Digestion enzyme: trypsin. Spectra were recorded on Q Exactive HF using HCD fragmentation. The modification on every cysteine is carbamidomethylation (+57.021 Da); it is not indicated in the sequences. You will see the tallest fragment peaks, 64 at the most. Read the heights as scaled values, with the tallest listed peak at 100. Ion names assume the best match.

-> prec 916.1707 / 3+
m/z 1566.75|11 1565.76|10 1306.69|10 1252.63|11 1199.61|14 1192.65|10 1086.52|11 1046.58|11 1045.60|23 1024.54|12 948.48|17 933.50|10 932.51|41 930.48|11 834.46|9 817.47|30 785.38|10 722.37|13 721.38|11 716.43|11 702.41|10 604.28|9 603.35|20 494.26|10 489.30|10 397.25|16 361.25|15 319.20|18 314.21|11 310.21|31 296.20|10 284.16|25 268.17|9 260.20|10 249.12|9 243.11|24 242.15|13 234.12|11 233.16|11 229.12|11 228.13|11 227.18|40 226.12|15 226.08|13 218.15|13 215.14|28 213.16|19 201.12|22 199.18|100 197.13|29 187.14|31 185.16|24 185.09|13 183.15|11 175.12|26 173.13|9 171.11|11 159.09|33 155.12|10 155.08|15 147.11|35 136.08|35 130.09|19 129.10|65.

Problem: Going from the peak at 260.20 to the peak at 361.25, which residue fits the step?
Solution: Observed difference: 101.05. Matching residue: threonine (T). Residue mass: 101.05.

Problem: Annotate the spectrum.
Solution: {"y1 +K": 147.11, "y2 +L": 260.20, "y3 +T": 361.25, "y4 +Q": 489.30, "y5 +N": 603.35, "y6 +L": 716.43, "y7 +T": 817.47, "y8 +D": 932.51, "y9 +I": 1045.60, "y10 +F": 1192.65, "y11 +N": 1306.69, "b2 +II": 227.18, "b3 +S": 314.21, "b11": 1199.61, "y1-H2O": 129.10, "y1-NH3": 130.09, "b3-H2O": 296.20, "b4-H2O": 397.25, "a2": 199.18}

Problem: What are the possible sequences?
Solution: IISTLANKNDEIQNFIDTLNQTLK 0.99

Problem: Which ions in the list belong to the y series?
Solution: y1, y2, y3, y4, y5, y6, y7, y8, y9, y10 and y11.

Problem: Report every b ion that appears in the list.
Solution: b2, b3 and b11.